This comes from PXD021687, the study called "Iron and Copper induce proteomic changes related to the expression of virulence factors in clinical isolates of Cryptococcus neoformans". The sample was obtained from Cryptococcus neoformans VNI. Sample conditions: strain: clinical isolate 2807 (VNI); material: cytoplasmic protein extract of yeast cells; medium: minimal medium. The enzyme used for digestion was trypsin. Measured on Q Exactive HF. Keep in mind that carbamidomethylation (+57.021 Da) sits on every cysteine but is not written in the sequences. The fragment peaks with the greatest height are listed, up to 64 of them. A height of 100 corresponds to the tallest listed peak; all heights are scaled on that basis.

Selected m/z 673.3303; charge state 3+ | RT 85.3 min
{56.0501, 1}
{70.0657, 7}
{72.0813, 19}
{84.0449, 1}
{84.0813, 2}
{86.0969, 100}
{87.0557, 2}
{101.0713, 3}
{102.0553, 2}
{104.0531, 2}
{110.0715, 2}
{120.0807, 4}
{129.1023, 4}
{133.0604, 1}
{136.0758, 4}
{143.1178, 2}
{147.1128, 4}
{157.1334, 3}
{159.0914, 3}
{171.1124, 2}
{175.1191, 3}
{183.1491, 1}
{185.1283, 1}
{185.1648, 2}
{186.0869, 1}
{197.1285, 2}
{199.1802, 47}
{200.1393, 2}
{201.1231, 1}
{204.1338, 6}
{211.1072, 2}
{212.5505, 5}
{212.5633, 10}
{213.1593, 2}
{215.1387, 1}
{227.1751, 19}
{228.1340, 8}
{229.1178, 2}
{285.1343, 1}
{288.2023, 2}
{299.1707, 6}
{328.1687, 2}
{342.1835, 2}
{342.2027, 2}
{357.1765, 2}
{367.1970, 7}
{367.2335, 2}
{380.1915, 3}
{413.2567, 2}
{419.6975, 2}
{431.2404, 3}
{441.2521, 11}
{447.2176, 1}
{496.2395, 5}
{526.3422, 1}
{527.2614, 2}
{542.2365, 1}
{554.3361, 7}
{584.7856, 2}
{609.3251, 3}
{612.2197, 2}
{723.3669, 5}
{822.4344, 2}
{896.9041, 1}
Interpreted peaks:
147.1128: y1+
204.1338: y2+
367.1970: y3+
496.2395: y4+
609.3251: y5+
723.3669: y6+
822.4344: y7+
227.1751: b2+
342.2027: b3+
419.6975: b7++
542.2365: b10++
129.1023: y1-H2O+
199.1802: a2+
143.1178: int GL-CO
171.1124: int GL
185.1648: int LV-CO
200.1393: int NI-CO
201.1231: int LD-CO
213.1593: int LV
228.1340: int NI
229.1178: int LD
357.1765: int LDQ
72.0813: imm(V)
84.0449: imm(E-H2O)
84.0813: imm(K-NH3)
86.0969: imm(L/I)
87.0557: imm(N)
101.0713: imm(Q)
102.0553: imm(E)
104.0531: imm(M)
110.0715: imm(H)
136.0758: imm(Y)
Interpretation: LLDQCHAMGGLVNIEYGK
Confidence in the match: 99%
Competing matches: none in contention
Molecular formula: C87H140N24O27S2 | Calculated mass: 2016.9761 Da | Error: -3.5 ppm | Matched intensity: 73% | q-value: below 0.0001 | Protein match: Kynurenine 3-monooxygenase (CNAG_06785, J9VK90) | Protein positions: 116-133 | Organism: Cryptococcus neoformans | Neutral mass: 2016.969 Da